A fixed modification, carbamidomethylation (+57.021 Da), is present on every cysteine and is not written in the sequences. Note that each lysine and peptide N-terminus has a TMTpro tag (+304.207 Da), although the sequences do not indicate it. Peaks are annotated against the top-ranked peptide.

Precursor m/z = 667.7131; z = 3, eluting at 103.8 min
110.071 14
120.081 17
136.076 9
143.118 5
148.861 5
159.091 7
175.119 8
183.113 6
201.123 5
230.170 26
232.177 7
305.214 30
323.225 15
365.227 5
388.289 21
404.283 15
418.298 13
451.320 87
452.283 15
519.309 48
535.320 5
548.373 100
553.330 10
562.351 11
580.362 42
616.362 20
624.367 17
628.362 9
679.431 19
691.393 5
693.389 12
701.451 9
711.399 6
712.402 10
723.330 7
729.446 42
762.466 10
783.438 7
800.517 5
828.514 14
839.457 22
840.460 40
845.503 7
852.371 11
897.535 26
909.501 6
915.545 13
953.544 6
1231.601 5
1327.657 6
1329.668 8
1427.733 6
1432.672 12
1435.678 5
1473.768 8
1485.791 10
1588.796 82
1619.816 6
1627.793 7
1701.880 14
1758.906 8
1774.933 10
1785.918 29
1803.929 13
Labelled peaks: 451.32: y1 | 580.36: y2 | 679.43: y3 | 693.39: y9^2+ | 404.28: b1 | 519.31: b2 | 616.36: b3 | 729.45: b4 | 828.51: b5 | 915.55: b6 | 562.35: y2-H2O | 762.47: y4-CH4SO | 909.50: y5-CH4SO | 897.54: b6-H2O | 701.45: a4 | 800.52: a5 | 305.21: tag ion
Matches:
1. VDPLVSLM(ox)M(ox)VEK [0.99]
Chemical formula: C76[13C]14H155N15[15N]4O26S2
Theoretical neutral mass: 2000.1183 Da
Error: -0.4 ppm
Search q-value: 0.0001
Protein match: 26S proteasome regulatory subunit 8 (Psmc5, P62196)
Protein's organism: Mus musculus
Stretches of unproven order: L7-M9

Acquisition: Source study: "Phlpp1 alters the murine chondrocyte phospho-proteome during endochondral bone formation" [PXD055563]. The sample material stems from Mus musculus. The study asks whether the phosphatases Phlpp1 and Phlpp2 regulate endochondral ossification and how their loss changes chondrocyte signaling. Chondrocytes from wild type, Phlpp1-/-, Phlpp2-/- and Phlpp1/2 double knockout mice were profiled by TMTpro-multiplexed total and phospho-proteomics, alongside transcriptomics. Sample details: material: chondrocytes; extract: total protein (unenriched); fraction: 08. Peptides were produced with trypsin as the protease. These spectra were measured on Orbitrap Fusion Lumos.